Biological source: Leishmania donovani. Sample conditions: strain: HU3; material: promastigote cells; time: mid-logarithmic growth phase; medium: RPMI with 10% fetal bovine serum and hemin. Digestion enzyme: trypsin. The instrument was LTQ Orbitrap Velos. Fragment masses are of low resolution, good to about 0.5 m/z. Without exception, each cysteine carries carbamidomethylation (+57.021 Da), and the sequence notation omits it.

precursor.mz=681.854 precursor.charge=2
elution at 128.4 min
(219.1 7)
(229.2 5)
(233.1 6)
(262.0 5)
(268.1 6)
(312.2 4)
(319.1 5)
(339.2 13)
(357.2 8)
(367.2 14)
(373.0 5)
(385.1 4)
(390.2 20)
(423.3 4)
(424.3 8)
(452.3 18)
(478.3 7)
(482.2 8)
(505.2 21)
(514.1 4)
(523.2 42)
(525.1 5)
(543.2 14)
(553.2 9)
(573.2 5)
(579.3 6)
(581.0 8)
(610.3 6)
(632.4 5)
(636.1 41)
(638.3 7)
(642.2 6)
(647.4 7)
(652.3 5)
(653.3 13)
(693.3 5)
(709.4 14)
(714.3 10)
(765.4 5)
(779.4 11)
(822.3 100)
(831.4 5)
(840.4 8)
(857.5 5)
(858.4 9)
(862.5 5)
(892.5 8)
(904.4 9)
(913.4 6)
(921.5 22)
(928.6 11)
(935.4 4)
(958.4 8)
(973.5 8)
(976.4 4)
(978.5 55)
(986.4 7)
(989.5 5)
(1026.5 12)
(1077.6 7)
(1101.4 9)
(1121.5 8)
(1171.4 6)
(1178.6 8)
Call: LATVGVWMDAGSR, firm
Elemental formula: C59H95N17O18S
Bond coverage: 10 of 12
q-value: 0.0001
Fragment annotation:
262.0,y2 +SR
319.1,y3 +G
390.2,y4 +A
505.2,y5 +D
636.1,y6 +M
822.3,y7 +W
921.5,y8 +V
978.5,y9 +G
1077.6,y10 +V
1178.6,y11 +T
385.1,b4
858.4,b8
973.5,b9 +D
1101.4,b11 +AG
904.4,y8-NH3
452.3,y8-H2O 2+
581.0,y11-H2O 2+
268.1,b3-H2O
367.2,b4-H2O
424.3,b5-H2O
523.2,b6-H2O
709.4,b7-H2O
840.4,b8-H2O
1026.5,b10-H2O
357.2,a4